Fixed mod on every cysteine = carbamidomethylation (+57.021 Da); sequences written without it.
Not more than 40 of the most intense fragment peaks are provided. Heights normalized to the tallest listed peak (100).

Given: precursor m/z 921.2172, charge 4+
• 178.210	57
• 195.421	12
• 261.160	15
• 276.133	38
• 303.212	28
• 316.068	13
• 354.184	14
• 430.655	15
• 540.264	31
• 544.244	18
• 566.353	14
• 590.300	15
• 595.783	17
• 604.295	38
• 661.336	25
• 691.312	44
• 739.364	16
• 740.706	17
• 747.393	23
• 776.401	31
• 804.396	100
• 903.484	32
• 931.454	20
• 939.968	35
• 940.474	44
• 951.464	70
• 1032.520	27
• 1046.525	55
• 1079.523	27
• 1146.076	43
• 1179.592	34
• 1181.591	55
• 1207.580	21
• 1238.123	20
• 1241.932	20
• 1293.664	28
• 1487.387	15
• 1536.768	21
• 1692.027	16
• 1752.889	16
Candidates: {"RSGNEFLFQQLAAQNVETINELFEGVETVDRK": "99%"}
Formula: C161H253N45O54; Error: -1.0 ppm; Matched intensity: 76%; Backbone bonds with an ion: 16 of 31; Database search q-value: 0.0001; Protein match: Iron-sulfur-binding reductase (MSMEI_0673, I7FE09); Species: Mycolicibacterium smegmatis; Residues the ladder does not order: R1-E5, N15-V16, E17-L22, G25-V26, E27-D30, R31-K32
Interpreted peaks:
mz,ion
804.396,b7
951.464,b8
1046.525,y18++
1181.591,y21++
940.474,y16++ 13C
691.312,b6
1146.076,y20++
276.133,internal-FQ
604.295,b10++
939.968,y16++
1179.592,y10
903.484,y8
540.264,b9++
776.401,a7
303.212,y2
1079.523,b9
1032.520,y9
747.393,y6
1207.580,b10
931.454,y16-NH3++
1238.123,y22++
544.244,b5
595.783,b10-NH3++
740.706,y19+++
261.160,internal-FL
590.300,y10++

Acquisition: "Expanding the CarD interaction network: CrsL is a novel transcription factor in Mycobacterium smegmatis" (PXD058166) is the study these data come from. Species sampled: Mycolicibacterium smegmatis. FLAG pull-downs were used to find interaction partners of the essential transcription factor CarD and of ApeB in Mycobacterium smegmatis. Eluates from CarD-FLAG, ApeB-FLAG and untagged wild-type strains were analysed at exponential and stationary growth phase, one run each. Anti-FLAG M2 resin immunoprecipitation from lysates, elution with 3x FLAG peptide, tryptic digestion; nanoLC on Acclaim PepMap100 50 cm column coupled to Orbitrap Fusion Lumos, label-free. The sample: material: cells; genotype: ApeB-FLAG; treatment: anhydrotetracycline induction; dose: 10 ng/mL anhydrotetracycline; time: stationary phase (24 h); medium: Middlebrook 7H9 with 0.2% glycerol and 0.05% Tween 80; extract: anti-FLAG immunoprecipitation eluate. The proteins had been digested by trypsin. Tandem mass spectra were obtained on Orbitrap Fusion Lumos by means of HCD fragmentation.